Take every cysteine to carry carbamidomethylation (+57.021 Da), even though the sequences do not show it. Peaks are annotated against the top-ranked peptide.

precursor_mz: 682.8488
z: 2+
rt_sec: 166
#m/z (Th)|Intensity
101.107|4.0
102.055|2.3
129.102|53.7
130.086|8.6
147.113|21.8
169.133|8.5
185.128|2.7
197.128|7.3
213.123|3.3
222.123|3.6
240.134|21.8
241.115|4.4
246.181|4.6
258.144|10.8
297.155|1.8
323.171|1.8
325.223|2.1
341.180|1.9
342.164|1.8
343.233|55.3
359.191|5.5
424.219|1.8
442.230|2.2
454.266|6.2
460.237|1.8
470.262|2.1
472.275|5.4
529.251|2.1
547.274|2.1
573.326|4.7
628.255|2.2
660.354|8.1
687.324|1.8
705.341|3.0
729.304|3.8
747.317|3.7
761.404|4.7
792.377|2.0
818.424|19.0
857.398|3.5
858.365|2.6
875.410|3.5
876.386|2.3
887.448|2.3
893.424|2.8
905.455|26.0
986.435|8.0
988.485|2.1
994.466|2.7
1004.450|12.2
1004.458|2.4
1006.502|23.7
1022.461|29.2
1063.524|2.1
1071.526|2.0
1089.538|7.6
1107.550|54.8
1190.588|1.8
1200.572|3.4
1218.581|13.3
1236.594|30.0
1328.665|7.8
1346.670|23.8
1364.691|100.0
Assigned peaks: 147.113 -> y1, 246.181 -> y2, 343.233 -> y3, 472.275 -> y4, 573.326 -> y5, 660.354 -> y6, 761.404 -> y7, 818.424 -> y8, 905.455 -> y9, 1006.502 -> y10, 1107.550 -> y11, 1236.594 -> y12, 258.144 -> b2, 359.191 -> b3, 460.237 -> b4, 547.274 -> b5, 705.341 -> b7, 792.377 -> b8, 893.424 -> b9, 1022.461 -> b10, 1218.581 -> b12, 129.102 -> y1-H2O, 130.086 -> y1-NH3, 325.223 -> y3-H2O, 454.266 -> y4-H2O, 887.448 -> y9-H2O, 988.485 -> y10-H2O, 1089.538 -> y11-H2O, 240.134 -> b2-H2O, 241.115 -> b2-NH3, 341.180 -> b3-H2O, 342.164 -> b3-NH3, 442.230 -> b4-H2O, 687.324 -> b7-H2O, 875.410 -> b9-H2O, 876.386 -> b9-NH3, 1004.450 -> b10-H2O, 1200.572 -> b12-H2O, 101.107 -> a1, 994.466 -> a10, 1190.588 -> a12, 1364.691 -> precursor, 169.133 -> int PV-CO, 197.128 -> int PV, 102.055 -> imm. E
Sequence: KETTSGTSTEPVK (99%)
Formula: C56H97N15O24
Monoisotopic mass: 1363.6831 Da
Error: -0.0 ppm
Intensity explained: 88%
Backbone bonds with an ion: 12 of 12
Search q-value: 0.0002
Precursor neutral mass: 1363.683 Da
Residues whose order the peaks leave open: none

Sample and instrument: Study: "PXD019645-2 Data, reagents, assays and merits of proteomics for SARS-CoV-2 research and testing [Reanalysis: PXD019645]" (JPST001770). Digested with trypsin. Instrument for these spectra: Orbitrap Fusion Lumos.